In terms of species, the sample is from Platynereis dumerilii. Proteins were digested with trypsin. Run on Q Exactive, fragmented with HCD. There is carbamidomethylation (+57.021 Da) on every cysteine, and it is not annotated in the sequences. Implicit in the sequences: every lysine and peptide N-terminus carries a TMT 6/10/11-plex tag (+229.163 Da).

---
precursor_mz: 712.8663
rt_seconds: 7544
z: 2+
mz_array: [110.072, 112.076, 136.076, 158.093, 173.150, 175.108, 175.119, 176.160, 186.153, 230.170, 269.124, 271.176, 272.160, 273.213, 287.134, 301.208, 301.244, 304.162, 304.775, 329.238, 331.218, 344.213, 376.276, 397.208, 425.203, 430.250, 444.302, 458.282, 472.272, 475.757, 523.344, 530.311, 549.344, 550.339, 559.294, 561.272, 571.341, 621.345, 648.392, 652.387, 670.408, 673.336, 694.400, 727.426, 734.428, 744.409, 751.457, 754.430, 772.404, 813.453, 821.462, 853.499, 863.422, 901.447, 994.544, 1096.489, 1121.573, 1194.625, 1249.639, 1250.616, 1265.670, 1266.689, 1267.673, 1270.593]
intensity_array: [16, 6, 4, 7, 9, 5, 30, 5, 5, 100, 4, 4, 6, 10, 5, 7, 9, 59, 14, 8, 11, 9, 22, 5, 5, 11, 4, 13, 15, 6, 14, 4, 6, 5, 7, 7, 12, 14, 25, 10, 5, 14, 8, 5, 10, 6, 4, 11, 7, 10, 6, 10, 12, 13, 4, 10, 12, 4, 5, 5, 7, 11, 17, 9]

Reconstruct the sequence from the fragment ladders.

Charge 2+ and m/z 712.8663 put the neutral mass of the precursor at 1423.718 Da.

The y-ion series, read from the C-terminus, with a start of 19.018 (water plus a proton):
y1 175.119: +156.101 = R
y2 304.162: +129.043 = E
y(n) 1096.489: +792.327 = a stretch of undetermined residues
Mass difference, last y ion to MH+: 328.24 = V with the terminal +229.16

Here is the b series, read from the N-terminus and starting from a proton (1.007):
b1 329.238: +328.231 = V with the terminal +229.16
b2 458.282: +129.044 = E
b3 621.345: +163.063 = Y
b4 734.428: +113.083 = L/I
b5 821.462: +87.034 = S
b(n) 1121.573: +300.111 = perhaps H + Y, or N + W (order unknown)
b(n) 1250.616: +129.043 = E
What remains between the final b ion and the whole peptide (MH+, less water)? 156.10 = R

Partial sequence: VEYLS<300.111>ER. Mass does not tell L from I, so L stands for either.

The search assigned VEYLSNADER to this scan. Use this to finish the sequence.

- NAD: calculated 300.107, observed 300.111
The whole peptide comes to 1423.715 Da, against 1423.718 measured.

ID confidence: 99%
What each peak is:
  175.119 y1 +R
  304.162 y2 +E
  1096.489 y9
  329.238 b1 +V
  458.282 b2 +E
  621.345 b3 +Y
  734.428 b4 +L
  821.462 b5 +S
  1121.573 b8 +NAD
  1250.616 b9 +E
  158.093 y1-NH3
  287.134 y2-NH3
  301.244 a1
  136.076 imm(Y)
  230.170 intact tag